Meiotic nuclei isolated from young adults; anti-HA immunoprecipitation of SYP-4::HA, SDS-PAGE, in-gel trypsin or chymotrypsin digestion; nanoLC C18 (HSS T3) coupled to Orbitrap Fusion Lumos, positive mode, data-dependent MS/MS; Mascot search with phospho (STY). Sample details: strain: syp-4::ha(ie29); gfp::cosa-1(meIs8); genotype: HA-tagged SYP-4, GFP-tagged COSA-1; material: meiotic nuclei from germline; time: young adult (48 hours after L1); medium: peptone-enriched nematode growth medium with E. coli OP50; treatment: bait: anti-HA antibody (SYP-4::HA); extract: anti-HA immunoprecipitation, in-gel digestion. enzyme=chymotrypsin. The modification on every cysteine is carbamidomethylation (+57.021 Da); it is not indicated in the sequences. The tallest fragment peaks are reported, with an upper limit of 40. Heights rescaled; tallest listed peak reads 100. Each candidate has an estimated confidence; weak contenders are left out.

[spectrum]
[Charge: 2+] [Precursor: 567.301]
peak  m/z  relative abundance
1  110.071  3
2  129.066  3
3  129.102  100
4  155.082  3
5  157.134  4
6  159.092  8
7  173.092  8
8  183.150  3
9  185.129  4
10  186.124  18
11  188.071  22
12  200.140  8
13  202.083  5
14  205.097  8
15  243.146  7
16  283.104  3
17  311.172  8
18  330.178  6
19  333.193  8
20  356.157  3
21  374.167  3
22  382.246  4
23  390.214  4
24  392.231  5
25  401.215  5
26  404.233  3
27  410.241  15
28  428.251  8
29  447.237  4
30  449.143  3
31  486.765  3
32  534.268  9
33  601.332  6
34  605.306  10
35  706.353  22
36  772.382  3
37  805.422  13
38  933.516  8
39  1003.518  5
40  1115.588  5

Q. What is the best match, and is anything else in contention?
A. EAKVTASGGKW
Probability: 99%

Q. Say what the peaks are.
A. 205.10 (y1), 333.19 (y2), 390.21 (y3), 447.24 (y4), 534.27 (y5), 605.31 (y6), 706.35 (y7), 805.42 (y8), 933.52 (y9), 428.25 (b4), 311.17 (b3-H2O), 410.24 (b4-H2O), 173.09 (a2), 202.08 (int SGG), 243.15 (int GGK), 330.18 (int SGGK), 159.09 (imm(W))

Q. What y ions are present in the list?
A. y1, y2, y3, y4, y5, y6, y7, y8 and y9.